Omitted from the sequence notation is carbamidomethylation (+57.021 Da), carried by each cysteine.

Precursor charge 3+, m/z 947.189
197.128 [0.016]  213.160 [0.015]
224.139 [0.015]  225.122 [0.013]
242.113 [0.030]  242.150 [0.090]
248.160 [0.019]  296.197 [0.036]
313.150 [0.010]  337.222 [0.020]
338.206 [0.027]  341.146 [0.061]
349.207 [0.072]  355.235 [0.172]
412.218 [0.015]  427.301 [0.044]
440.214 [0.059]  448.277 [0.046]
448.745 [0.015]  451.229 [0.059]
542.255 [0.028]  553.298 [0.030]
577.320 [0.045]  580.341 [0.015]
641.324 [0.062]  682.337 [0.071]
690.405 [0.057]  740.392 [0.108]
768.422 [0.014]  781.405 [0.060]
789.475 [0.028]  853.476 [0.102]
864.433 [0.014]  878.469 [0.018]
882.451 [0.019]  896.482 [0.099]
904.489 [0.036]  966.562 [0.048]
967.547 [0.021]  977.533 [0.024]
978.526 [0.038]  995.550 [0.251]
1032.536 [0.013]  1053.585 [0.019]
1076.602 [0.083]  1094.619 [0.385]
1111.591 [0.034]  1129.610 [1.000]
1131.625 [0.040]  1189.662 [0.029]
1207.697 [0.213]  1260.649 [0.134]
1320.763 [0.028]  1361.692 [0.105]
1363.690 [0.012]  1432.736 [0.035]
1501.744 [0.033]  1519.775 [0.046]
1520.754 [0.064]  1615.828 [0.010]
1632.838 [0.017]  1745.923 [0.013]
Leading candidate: QLLPQSTQVVLLSATMPQDVLEVTTK
How sure: 99%
Explained intensity: 82% | Cleavages seen: 20 of 25 | Protein: ATP-dependent RNA helicase eIF4A (SMACR_00367, A0A8S8ZRD4) | Position in protein: 192-217 | Precursor neutral mass: 2838.545 Da | Order not fixed by the main ion series: Q1-L2, P4-Q5, S6-T7, P17-Q18, T25-K26
Fragment ions: 248.160 y2; 349.207 y3; 448.277 y4; 577.320 y5; 690.405 y6; 789.475 y7; 904.489 y8; 1129.610 y10; 1260.649 y11; 1361.692 y12; 1432.736 y13; 1519.775 y14; 1632.838 y15; 1745.923 y16; 242.150 b2; 355.235 b3; 580.341 b5; 768.422 b7; 896.482 b8; 995.550 b9; 1094.619 b10; 1207.697 b11; 1320.763 b12; 1111.591 y10-H2O; 1501.744 y14-H2O; 1615.828 y15-NH3; 224.139 b2-H2O; 225.122 b2-NH3; 337.222 b3-H2O; 338.206 b3-NH3; 878.469 b8-H2O; 977.533 b9-H2O; 978.526 b9-NH3; 1076.602 b10-H2O; 213.160 int VL; 313.150 int PQS; 341.146 int PQD; 440.214 int PQDV; 542.255 int PQSTQ; 553.298 int PQDVL; 641.324 int PQSTQV; 682.337 int PQDVLE

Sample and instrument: This one is from Sordaria macrospora. Sample conditions: strain: R19027 (wild type); genotype: wild type; genome: PRJNA391581; material: mycelium; time: 7 days; medium: BMM liquid medium; method: trypsin digestion, pH 8. Digestion enzyme: trypsin.